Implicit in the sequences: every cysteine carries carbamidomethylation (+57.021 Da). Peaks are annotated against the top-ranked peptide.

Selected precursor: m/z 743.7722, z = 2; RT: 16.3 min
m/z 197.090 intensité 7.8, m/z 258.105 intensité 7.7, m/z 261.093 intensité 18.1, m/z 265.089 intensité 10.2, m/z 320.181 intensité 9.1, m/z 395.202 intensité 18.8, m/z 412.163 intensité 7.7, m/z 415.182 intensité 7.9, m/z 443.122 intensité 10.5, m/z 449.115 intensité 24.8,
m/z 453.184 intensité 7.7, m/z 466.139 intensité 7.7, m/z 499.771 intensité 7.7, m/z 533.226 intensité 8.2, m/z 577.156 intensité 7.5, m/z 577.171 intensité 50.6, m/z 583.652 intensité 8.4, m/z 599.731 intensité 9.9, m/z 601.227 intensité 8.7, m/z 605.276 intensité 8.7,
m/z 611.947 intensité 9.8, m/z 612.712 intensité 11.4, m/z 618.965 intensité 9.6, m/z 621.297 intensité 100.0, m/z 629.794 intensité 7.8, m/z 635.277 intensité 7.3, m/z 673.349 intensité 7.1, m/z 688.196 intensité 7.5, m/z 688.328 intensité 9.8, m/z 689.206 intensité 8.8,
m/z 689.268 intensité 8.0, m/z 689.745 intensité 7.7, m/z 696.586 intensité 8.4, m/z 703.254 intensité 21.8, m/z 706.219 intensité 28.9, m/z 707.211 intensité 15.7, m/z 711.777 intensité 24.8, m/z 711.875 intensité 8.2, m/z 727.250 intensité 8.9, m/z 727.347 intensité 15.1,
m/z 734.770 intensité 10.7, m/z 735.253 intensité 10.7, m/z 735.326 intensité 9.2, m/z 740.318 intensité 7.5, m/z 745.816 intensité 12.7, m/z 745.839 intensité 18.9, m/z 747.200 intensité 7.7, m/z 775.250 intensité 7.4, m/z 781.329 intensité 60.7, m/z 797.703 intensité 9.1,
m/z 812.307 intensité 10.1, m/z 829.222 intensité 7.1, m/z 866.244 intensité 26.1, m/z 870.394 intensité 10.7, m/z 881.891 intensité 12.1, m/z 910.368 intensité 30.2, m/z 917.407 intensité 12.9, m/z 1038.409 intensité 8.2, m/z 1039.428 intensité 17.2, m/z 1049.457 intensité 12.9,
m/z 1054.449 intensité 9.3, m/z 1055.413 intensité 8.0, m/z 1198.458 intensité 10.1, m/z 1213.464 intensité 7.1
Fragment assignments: [(395.202, "y3 +GYR"), (621.297, "y5 +PE"), (781.329, "y6 +C"), (910.368, "y7 +E"), (1198.458, "y9 +CQ"), (599.731, "y9^2+"), (449.115, "b3 +[+26.0157]-M[+15.9949]DC"), (577.171, "b4 +Q"), (706.219, "b5 +E"), (866.244, "b6 +C"), (688.196, "b5-H2O"), (261.093, "a2"), (734.770, "p-H2O^2+"), (735.253, "p-NH3^2+"), (258.105, "int QE")]
Likeliest peptide: [+26.0157]-M[+15.9949]DCQECPEGYR (0.90)
PTMs: an acetaldehyde adduct on the N-terminus and oxidation on M1
Calculated monoisotopic mass: 1485.5323 Da
Explained intensity: 46%
Bond coverage: 6 of 10
Protein match: Filamin-A (FLNA, P21333)
Location: 2474-2484
Species: Homo sapiens

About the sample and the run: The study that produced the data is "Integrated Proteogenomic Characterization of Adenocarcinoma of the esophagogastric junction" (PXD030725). Material from Homo sapiens was analysed. Sample details: material: esophagogastric junction tissue. Peptides were generated by digestion with trypsin. Measured on autoflex.